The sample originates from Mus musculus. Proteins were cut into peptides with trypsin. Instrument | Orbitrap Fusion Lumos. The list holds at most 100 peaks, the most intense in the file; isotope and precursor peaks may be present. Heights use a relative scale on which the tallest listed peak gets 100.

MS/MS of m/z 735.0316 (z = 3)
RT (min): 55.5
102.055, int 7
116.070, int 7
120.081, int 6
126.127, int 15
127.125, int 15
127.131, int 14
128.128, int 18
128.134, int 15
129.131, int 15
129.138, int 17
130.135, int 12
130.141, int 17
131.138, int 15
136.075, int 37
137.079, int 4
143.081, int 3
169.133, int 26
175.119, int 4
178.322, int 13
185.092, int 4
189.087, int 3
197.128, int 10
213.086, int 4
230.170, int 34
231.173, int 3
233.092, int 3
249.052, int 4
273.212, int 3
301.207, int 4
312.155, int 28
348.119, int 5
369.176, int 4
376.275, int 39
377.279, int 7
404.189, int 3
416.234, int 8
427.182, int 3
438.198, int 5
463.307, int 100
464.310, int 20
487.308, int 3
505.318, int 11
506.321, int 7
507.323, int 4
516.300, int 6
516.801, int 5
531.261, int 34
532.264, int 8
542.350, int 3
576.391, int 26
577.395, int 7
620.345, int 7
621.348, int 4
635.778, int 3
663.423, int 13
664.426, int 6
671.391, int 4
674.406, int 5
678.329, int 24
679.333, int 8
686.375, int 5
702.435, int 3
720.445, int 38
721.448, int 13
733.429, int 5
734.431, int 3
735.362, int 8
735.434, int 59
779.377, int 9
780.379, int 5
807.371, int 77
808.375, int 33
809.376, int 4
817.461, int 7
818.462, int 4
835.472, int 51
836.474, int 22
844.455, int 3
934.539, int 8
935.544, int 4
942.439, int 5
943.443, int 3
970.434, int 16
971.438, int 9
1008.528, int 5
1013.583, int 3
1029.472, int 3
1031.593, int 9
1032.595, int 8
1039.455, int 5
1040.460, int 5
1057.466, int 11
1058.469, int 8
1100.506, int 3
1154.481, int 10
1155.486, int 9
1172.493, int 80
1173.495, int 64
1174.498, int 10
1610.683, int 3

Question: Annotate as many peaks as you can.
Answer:
102.055	E immonium
120.081	F immonium
126.127	reporter ion
127.125	reporter ion
127.131	reporter ion
128.128	reporter ion
128.134	reporter ion
129.131	reporter ion
129.138	reporter ion
130.135	reporter ion
130.141	reporter ion
131.138	reporter ion
136.075	Y immonium
137.079	Y immonium 13C
169.133	internal PV-CO
185.092	internal DP-CO
197.128	internal PV
213.086	internal DP
230.170	tag ion
231.173	tag ion 13C
273.212	a1
301.207	b1
312.155	internal DPV
369.176	internal PVDG
376.275	y1
377.279	y1 13C
416.234	b2
427.182	internal DPVD
463.307	y2
464.310	y2 13C
516.300	y8^2
516.801	y8^2 13C
531.261	b3
532.264	b3 13C
576.391	y3
577.395	y3 13C
663.423	y4
664.426	y4 13C
678.329	b4
679.333	b4 13C
702.435	y5-H2O
720.445	y5
721.448	y5 13C
779.377	a5
780.379	a5 13C
807.371	b5
808.375	b5 13C
809.376	b5 13C2
817.461	y6-H2O
818.462	y6-H2O 13C
835.472	y6
836.474	y6 13C
934.539	y7
935.544	y7 13C
942.439	a6
943.443	a6 13C
970.434	b6
971.438	b6 13C
1013.583	y8-H2O
1029.472	a7
1031.593	y8
1032.595	y8 13C
1039.455	b7-H2O
1040.460	b7-H2O 13C
1057.466	b7
1058.469	b7 13C
1154.481	b8-H2O
1155.486	b8-H2O 13C
1172.493	b8
1173.495	b8 13C
1174.498	b8 13C2

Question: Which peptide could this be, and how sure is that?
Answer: (tmt)-ADN(deam)FEYSDPVDGSISK(tmt)
Probability correct: 0.99
Could also be: none